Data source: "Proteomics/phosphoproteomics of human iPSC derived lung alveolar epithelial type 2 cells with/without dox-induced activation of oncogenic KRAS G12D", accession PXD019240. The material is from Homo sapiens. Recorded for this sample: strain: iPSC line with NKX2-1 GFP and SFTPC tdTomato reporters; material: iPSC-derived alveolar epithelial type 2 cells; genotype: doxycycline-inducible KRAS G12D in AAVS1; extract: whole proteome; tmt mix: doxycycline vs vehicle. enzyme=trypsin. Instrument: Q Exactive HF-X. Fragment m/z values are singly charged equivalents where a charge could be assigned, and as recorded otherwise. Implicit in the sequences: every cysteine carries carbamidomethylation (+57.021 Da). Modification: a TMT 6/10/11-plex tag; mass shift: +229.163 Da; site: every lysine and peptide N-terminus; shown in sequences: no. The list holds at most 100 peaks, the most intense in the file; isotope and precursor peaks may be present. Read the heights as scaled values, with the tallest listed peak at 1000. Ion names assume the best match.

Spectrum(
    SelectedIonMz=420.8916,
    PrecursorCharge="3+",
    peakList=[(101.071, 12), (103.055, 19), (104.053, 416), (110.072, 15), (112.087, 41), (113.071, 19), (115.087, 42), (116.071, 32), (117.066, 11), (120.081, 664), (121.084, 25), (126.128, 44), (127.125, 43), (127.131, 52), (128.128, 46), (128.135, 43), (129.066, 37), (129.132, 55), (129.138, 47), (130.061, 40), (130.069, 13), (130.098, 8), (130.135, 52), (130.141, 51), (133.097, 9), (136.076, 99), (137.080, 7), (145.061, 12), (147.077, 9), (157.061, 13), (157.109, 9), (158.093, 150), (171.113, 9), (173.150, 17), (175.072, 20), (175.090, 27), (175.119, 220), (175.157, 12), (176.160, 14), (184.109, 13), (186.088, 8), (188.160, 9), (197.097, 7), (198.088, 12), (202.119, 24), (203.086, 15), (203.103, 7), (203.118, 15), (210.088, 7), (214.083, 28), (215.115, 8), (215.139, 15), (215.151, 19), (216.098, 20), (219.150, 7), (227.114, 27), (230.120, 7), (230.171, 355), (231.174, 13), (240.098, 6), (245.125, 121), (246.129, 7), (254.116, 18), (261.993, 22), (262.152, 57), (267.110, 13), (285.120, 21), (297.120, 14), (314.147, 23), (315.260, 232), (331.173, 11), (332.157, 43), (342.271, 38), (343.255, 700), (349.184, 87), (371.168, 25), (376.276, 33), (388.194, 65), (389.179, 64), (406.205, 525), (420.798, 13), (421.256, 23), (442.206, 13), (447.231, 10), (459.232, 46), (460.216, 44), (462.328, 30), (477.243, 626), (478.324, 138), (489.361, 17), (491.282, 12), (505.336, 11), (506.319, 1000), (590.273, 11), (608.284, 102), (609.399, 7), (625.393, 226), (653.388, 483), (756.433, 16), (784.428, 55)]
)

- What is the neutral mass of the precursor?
  Result 1259.653 Da; calc: (m/z − 1.00728) × 3.

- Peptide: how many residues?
  9 residues.

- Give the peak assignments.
  101.071 internal AG-CO, 104.053 M immonium, 112.087 R-NH3 immonium, 117.066 internal GS-CO, 120.081 F immonium, 121.084 F immonium isotope, 126.128 tag reporter, 127.125 tag reporter, 127.131 tag reporter, 128.128 tag reporter, 128.135 tag reporter, 129.066 internal AG, 129.132 tag reporter, 129.138 tag reporter, 130.135 tag reporter, 130.141 tag reporter, 136.076 Y immonium, 137.080 Y immonium isotope, 145.061 internal GS, 147.077 internal SS-CO, 157.061 internal SS-H2O, 157.109 y1-H2O, 158.093 y1-NH3, 175.072 internal SS, 175.090 internal MA-CO, 175.119 y1, 198.088 internal AGS-H2O, 203.086 internal MA, 216.098 internal AGS, 230.120 y5-H2O^2, 230.171 cleaved tag, 231.174 cleaved tag isotope, 245.125 y2-NH3, 246.129 y2-NH3 isotope, 262.152 y2, 315.260 a1, 331.173 y3-H2O, 332.157 y3-NH3, 343.255 b1, 349.184 y3, 388.194 y4-H2O, 389.179 y4-NH3, 406.205 y4, 459.232 y5-H2O, 460.216 y5-NH3, 477.243 y5, 478.324 a2, 506.319 b2, 590.273 y6-H2O, 608.284 y6, 625.393 a3, 653.388 b3, 756.433 a4, 784.428 b4

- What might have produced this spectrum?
  IYFMAGSSR (high)

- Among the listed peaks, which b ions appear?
  b1, b2, b3 and b4.